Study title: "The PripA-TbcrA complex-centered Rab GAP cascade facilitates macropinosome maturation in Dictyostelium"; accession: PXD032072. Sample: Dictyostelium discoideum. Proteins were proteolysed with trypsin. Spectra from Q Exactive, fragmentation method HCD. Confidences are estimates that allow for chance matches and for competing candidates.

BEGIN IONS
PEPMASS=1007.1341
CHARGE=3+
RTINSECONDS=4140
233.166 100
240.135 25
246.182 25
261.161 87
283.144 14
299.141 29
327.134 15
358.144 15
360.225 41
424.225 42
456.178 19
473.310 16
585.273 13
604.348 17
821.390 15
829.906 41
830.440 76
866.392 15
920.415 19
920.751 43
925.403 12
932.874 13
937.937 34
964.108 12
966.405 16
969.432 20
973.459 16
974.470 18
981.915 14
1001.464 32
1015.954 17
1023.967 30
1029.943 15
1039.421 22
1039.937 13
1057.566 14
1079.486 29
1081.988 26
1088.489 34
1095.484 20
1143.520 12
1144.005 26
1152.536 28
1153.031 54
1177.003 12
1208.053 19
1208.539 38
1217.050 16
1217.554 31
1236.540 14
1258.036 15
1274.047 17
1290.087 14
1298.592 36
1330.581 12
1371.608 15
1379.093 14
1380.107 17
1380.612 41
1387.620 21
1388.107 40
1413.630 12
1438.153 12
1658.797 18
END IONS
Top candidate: no confident match
Precursor neutral mass: 3018.380 Da